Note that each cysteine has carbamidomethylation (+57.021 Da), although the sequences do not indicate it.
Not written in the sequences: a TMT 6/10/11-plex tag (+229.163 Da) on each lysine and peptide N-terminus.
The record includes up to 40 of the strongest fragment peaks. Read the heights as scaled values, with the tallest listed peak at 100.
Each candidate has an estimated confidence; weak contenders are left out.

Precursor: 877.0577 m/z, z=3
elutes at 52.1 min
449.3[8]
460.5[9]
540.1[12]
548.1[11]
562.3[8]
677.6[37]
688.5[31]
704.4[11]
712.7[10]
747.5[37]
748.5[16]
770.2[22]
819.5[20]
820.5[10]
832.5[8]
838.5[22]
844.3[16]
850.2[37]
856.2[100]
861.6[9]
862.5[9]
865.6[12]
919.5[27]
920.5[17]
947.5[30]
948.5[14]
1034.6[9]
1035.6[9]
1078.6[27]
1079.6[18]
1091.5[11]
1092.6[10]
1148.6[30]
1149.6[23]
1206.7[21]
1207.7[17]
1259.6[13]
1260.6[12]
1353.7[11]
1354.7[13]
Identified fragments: 449.3 -> y4; 562.3 -> y5 +L; 747.5 -> y8 +GGA; 862.5 -> y9 +D; 919.5 -> y10 +G; 460.5 -> y10^2+; 1091.5 -> y12 +GD; 1148.6 -> y13 +G; 712.7 -> y15^2+ +M(+15.99)Q; 688.5 -> b4; 819.5 -> b5 +M; 947.5 -> b6 +Q; 1078.6 -> b7 +M; 1206.7 -> b8 +Q; 1353.7 -> b9 +M(+15.99); 677.6 -> b9^2+; 770.2 -> b11^2+ +QG; 856.2 -> b13^2+ +GD; 1259.6 -> y14-NH3; 1034.6 -> b18^2+ or y11; 748.5 -> y8 M+1; 820.5 -> b5 M+1; 920.5 -> y10 M+1; 948.5 -> b6 M+1; 1079.6 -> b7 M+1; 1149.6 -> y13 M+1; 1207.7 -> b8 M+1; 1260.6 -> y14-NH3 M+1
Candidates, best first:
1) MQAQMQMQM(+15.99)QGGDGDGGALGHHV (0.70)
2) MQAQMQM(+15.99)QMQGGDGDGGALGHHV (0.25)
From protein: Septin-2 (SEPTIN2, Q15019)
Species: Homo sapiens
Neutral mass: 2628.151 Da

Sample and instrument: Source organism: Homo sapiens. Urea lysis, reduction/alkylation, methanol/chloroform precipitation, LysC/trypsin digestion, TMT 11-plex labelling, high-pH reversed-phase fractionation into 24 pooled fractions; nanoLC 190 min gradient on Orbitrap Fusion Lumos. Sample conditions: run type: fraction series; strain: Jurkat; material: cells; health: T-cell acute lymphoblastic leukemia cell line; time: 4 hours; tmt channels: vehicle (DMSO) x3, ALV1 1 µM, ALV2 1 µM; fraction: 23. Proteins were proteolysed with trypsin. The measurements used Orbitrap Fusion Lumos as the mass spectrometer and CID for fragmentation. Low-resolution MS/MS; allow 0.5 m/z on fragment masses.